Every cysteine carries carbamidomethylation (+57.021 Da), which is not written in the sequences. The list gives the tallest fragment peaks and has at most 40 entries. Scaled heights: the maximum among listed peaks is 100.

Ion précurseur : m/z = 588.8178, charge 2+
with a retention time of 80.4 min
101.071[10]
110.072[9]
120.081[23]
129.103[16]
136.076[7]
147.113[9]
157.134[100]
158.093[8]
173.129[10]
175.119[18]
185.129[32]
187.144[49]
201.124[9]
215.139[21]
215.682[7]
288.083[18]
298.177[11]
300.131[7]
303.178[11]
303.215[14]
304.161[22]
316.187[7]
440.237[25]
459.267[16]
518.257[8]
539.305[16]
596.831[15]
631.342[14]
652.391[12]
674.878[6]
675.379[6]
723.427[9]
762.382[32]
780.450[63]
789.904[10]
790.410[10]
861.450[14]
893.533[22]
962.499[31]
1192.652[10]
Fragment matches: y1-NH3 = 158.093 | y1 = 175.119 | a2 = 187.144 | b2 = 215.139 | b3-H2O = 298.177 | y2 = 304.161 | b3 = 316.187 | y4 = 518.257 | y5 = 631.342 | y6 = 762.382 | y7 = 861.450 | y8 = 962.499
Proposed peptide: TLTVMLVDER, near certain, 99%
Elemental formula: C50H89N13O17S | Error: -0.8 ppm | Share of listed intensity explained: 32% | Bonds covered: 7 of 9 | From protein: Filamin A-interacting protein 1-like (Filip1l, Q6P6L0) | Protein positions: 493-502 | Protein's organism: Mus musculus | Order taken from the database: T1-L2, V7-D8
Another precursor seems to contribute: ALDDGVGNQLGALVHQR [z=3] - b2 = 185.129 | y2 = 303.178 | y3 = 440.237 | y4 = 539.305 | y5 = 652.391 | y6 = 723.427 | y7 = 780.450 | y8 = 893.533 | y11 = 1192.652

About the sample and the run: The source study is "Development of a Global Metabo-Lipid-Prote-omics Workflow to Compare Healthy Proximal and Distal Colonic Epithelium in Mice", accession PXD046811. The sample analysed here came from Mus musculus. Proximal and distal colonic epithelium of healthy wild-type mice were compared using a combined metabolomics, lipidomics and proteomics workflow. Each colon region was sampled from four mice in three biopsies each. The proteomics data are label-free. The sample: genotype: wild type; health: healthy. enzyme=trypsin. Data were collected with HCD fragmentation on Q Exactive HF-X.